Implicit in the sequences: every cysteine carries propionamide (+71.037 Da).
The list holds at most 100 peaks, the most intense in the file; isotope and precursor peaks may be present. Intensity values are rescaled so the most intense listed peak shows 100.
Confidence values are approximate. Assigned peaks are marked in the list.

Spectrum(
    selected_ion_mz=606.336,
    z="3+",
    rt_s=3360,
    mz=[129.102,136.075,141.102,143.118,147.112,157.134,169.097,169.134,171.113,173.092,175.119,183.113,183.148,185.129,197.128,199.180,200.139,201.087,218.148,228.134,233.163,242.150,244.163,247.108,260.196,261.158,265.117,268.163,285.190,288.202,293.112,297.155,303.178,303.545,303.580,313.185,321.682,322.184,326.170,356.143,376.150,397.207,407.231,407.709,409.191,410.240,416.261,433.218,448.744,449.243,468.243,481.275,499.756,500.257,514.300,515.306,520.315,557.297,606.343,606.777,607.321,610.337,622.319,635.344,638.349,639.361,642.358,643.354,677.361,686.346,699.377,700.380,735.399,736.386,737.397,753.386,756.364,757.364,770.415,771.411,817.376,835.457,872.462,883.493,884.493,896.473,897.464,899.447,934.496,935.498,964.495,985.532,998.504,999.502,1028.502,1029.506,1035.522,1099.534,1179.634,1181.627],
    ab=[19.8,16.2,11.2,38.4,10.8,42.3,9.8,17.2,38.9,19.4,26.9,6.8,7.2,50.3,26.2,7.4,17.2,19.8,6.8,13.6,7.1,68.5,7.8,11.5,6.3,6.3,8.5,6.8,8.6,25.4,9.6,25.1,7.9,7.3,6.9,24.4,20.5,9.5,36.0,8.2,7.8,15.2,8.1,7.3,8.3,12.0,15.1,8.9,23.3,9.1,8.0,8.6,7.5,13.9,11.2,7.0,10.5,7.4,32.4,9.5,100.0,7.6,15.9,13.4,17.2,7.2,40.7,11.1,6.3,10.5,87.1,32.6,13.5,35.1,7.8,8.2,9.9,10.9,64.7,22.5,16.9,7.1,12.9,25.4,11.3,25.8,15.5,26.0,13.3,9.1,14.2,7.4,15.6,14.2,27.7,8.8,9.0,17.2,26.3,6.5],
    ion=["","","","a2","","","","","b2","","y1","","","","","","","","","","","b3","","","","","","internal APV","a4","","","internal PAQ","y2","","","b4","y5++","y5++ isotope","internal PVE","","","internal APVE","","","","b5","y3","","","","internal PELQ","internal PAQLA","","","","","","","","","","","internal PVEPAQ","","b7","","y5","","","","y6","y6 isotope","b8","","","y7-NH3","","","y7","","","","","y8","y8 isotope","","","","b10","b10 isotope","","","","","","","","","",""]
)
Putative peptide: AVAAPVEPAQLAGPELQR
Estimated probability: 0.99
PTMs: none
Formula: C80H133N23O25
Observed mass: 1815.986 Da
Stretches of unproven order: A1-V2, V6-E7, A9-Q10, P14-E15
Further peaks fit a co-eluting peptide: LAEYTDLM[+15.9949]LK [z=2] - y1 = 147.112, b2 = 185.129, y2 = 260.196, y3 = 407.231, y4 = 520.315, y5 = 635.344, y6 = 736.386, y7 = 899.447, y8 = 1028.502, y9 = 1099.534

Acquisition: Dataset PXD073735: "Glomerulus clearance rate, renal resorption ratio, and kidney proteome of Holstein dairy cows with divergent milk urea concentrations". The specimen is from Bos taurus. Experimental condition: strain: German Holstein; material: kidney cortex and medulla; medium: total mixed ration, 15% crude protein. Digestion: trypsin. MS used: Q Exactive HF.